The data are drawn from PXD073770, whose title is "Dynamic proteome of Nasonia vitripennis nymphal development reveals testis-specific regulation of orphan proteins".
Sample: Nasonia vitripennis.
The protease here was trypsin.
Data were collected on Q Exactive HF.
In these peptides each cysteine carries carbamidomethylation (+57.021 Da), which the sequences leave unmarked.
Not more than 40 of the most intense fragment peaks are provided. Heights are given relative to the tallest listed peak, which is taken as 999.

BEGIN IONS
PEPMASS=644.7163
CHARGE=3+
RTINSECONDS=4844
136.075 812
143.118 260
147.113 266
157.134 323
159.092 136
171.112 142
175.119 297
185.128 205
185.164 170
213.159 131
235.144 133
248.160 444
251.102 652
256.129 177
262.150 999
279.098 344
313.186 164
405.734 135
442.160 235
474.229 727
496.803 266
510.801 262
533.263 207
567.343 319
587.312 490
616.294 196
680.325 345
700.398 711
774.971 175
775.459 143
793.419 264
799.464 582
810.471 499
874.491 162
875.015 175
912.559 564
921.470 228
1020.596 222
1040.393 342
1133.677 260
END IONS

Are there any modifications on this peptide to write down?
No, nothing to report.

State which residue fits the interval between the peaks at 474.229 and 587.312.
The gap is 113.083, which matches leucine or isoleucine (L/I), residue mass 113.084.

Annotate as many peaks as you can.
y1 175.12
y2 262.15
y4 474.23
y5 587.31
y6 700.40
y7 799.46
y8 912.56
y14^2 774.97
b2 185.13
b3 313.19
b8^2 405.73
b10 1020.60
b10^2 510.80
b11 1133.68
b11^2 567.34
a2 157.13
internal-LV-CO 185.16
internal-LV 213.16

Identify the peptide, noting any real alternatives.
ALQAGVRNPLLVLLPDSR
Confidence: 99%

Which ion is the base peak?
Identity of m/z 262.150: y2 - the last 2 residues (SR), charge 1+.